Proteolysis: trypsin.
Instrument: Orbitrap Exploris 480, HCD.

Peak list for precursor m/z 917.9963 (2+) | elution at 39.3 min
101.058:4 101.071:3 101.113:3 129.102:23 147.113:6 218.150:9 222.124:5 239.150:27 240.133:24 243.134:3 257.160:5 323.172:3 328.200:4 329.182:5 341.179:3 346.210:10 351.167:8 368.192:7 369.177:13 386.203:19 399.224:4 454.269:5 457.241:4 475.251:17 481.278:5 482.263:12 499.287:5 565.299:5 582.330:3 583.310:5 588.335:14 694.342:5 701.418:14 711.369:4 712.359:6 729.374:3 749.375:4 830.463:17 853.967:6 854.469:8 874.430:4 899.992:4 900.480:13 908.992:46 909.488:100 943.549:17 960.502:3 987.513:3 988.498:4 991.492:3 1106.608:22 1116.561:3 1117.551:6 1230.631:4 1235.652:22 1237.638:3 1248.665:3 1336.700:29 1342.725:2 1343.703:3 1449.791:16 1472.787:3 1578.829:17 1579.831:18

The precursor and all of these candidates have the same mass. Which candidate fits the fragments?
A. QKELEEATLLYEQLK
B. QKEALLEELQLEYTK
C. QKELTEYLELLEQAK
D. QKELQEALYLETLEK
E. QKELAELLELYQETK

C, sequence QKELTEYLELLEQAK.

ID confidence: firm, 99%
Peak annotations: 147.113 is y1 | 218.150 is y2 | 346.210 is y3 | 475.251 is y4 | 588.335 is y5 | 701.418 is y6 | 830.463 is y7 | 943.549 is y8 | 1106.608 is y9 | 1235.652 is y10 | 1336.700 is y11 | 1449.791 is y12 | 1578.829 is y13 | 853.967 is y14^2+ | 257.160 is b2 | 386.203 is b3 | 499.287 is b4 | 729.374 is b6 | 129.102 is y1-18 | 328.200 is y3-18 | 329.182 is y3-17 | 457.241 is y4-18 | 239.150 is b2-18 | 240.133 is b2-17 | 368.192 is b3-18 | 369.177 is b3-17 | 481.278 is b4-18 | 482.263 is b4-17 | 582.330 is b5-18 | 583.310 is b5-17 | 711.369 is b6-18 | 712.359 is b6-17 | 874.430 is b7-18 | 987.513 is b8-18 | 988.498 is b8-17 | 1116.561 is b9-18 | 1117.551 is b9-17 | 1230.631 is b10-17 | 1342.725 is b11-18 | 1343.703 is b11-17 | 101.071 is a1 | 908.992 is precursor-18^2+ | 909.488 is precursor-17^2+ | 243.134 is int. EL | 854.469 is y14^2+ M+1 | 1579.831 is y13 M+1